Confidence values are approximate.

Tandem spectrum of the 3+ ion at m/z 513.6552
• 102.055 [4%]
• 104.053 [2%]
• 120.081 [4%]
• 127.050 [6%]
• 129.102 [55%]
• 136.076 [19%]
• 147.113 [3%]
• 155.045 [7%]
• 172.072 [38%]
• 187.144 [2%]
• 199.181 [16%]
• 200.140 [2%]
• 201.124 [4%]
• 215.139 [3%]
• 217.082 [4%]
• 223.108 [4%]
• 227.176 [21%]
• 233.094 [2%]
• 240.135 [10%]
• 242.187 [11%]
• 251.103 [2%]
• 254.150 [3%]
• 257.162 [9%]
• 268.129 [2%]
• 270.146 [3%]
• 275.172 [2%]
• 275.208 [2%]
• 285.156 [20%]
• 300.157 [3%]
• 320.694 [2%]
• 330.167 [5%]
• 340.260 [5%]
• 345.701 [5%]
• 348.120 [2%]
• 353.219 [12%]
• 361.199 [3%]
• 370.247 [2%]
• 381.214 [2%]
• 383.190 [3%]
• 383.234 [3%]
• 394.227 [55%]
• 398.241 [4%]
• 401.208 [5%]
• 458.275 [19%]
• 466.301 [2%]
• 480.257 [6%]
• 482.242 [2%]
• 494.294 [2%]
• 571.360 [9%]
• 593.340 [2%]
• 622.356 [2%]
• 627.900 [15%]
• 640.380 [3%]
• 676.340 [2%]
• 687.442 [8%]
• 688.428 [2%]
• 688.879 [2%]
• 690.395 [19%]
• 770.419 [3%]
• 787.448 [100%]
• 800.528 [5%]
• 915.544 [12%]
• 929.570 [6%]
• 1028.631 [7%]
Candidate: GNIILIKPPITGRF (prob. 0.99)
PTMs: none; Molecular formula: C73H123N19O17; Mass error: +6.1 ppm; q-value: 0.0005; Protein's organism: Methanococcus maripaludis; Cleavage: one end was not made by the enzyme; Order not fixed by the main ion series: G1-N2, T11-R13
Fragment matches:
480.257,y4
593.340,y5
690.395,y6
345.701,y6++
787.448,y7
394.227,y7++
915.544,y8
458.275,y8++
1028.631,y9
571.360,y10++
627.900,y11++
172.072,b2
285.156,b3
398.241,b4
687.442,b13++
361.199,y3-H2O
770.419,y7-NH3
155.045,b2-NH3
268.129,b3-NH3
381.214,b4-NH3
494.294,b5-NH3
257.162,a3
370.247,a4
187.144,int IT-CO
199.181,int II-CO
215.139,int IT
227.176,int II
242.187,int IK
340.260,int IIL
120.081,imm(F)

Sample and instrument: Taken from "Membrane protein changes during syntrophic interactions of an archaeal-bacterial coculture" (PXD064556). Species in the dataset: Nitratidesulfovibrio vulgaris str. Hildenborough and Methanococcus maripaludis S2. For digestion, trypsin was used. Acquisition details: instrument Orbitrap Exploris 480, fragmentation HCD.